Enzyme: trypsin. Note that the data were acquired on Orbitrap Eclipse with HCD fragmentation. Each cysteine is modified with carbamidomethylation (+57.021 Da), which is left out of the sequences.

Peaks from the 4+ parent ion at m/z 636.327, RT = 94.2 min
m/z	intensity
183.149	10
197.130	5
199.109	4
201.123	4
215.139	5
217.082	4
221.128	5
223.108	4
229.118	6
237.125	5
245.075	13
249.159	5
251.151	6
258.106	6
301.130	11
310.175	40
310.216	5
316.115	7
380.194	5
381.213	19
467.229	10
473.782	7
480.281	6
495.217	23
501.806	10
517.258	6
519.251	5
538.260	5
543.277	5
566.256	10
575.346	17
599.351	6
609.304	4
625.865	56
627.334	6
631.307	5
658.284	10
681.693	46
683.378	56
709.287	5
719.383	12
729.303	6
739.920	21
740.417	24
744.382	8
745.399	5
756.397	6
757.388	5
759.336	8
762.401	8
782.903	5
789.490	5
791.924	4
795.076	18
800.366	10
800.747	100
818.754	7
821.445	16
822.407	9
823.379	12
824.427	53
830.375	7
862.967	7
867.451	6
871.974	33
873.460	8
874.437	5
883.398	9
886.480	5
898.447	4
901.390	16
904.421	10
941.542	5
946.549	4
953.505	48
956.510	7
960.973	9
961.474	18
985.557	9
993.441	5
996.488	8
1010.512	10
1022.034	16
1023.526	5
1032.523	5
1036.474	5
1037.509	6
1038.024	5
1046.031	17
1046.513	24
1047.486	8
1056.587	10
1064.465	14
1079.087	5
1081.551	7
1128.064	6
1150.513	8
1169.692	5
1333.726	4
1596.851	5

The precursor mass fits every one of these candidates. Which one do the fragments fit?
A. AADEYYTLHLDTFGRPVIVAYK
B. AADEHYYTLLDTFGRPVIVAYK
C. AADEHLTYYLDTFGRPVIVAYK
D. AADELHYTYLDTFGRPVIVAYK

D - AADELHYTYLDTFGRPVIVAYK. Matching b and y ions: 16 for A, 16 for B, 19 for C and 23 for D.

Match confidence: confident, 99%
Interpreted peaks:
| m/z | ion |
|---|---|
| 197.130 | internal PV |
| 201.123 | internal LD-CO |
| 217.082 | internal DT |
| 229.118 | internal LD |
| 245.075 | internal DE |
| 251.151 | internal LH |
| 258.106 | b3 |
| 301.130 | internal HY |
| 310.175 | y2 |
| 316.115 | internal ADE |
| 380.194 | internal ELH |
| 381.213 | y3 |
| 480.281 | y4 |
| 495.217 | internal DELH |
| 501.806 | y9++ |
| 575.346 | y10++ |
| 625.865 | y11++ |
| 681.693 | y17+++ |
| 683.378 | y12++ |
| 719.383 | y18+++ |
| 739.920 | y13++ |
| 740.417 | y13++ isotope |
| 762.401 | y19+++ |
| 789.490 | y7 |
| 800.366 | b7 |
| 800.747 | y20+++ |
| 821.445 | y14++ |
| 824.427 | y21+++ |
| 862.967 | y15-H2O++ |
| 871.974 | y15++ |
| 883.398 | b8-H2O |
| 901.390 | b8 |
| 953.505 | y16++ |
| 1022.034 | y17++ |
| 1036.474 | a9 |
| 1064.465 | b9 |
| 1081.551 | b19++ |